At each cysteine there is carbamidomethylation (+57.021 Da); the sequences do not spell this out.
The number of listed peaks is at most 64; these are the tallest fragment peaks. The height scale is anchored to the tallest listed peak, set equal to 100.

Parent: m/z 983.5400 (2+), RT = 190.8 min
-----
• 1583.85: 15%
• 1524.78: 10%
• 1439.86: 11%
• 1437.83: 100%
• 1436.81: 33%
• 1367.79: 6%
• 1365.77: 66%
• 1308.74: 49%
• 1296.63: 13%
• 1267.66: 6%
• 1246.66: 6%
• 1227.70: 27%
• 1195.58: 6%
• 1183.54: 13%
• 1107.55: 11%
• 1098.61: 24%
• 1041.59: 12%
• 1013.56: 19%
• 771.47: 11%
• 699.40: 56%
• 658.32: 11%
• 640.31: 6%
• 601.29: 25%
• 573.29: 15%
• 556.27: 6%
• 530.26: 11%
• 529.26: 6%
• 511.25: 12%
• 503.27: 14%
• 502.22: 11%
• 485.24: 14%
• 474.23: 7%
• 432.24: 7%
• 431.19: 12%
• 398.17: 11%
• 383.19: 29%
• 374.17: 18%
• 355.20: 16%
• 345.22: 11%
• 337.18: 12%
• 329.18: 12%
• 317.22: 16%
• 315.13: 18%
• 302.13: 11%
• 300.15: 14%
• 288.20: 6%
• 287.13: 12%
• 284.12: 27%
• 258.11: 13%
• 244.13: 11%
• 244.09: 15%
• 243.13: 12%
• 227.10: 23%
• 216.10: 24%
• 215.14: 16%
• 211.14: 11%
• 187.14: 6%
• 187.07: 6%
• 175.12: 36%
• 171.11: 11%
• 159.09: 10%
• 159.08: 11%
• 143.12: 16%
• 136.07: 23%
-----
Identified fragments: 317.22 is y3 +GLK; 432.24 is y4 +D; 503.27 is y5 +A; 699.40 is y7 +PV; 1041.59 is y10 +TLQ; 1098.61 is y11 +G; 1308.74 is y13 +PL; 1365.77 is y14 +G; 1436.81 is y15 +A; 1583.85 is y16 +F; 383.19 is b4; 530.26 is b5 +F; 601.29 is b6 +A; 658.32 is b7 +G; 1267.66 is b13; 640.31 is b7-18; 355.20 is a4; 244.09 is internal ADG; 284.12 is internal GPE; 374.17 is internal PEF; 431.19 is internal GPEF
Proposed sequence: VGPEFAGPLGTLQPVADGLK
Posterior probability: 99%
Modified residues: none
Mass error: +4.2 ppm
Share of listed intensity explained: 42%
Bonds covered: 10 of 19
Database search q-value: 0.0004
Observed mass: 1965.065 Da
Order taken from the database: V1-E4, P8-L9, T11-Q13, P14-V15, G18-K20

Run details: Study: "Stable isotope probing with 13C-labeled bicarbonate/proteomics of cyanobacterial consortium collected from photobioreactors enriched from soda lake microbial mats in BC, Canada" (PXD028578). The sample material stems from Phormidium sp. OSCR. Digestion of the proteins employed trypsin. Spectra were acquired by HCD fragmentation; the instrument was Q Exactive.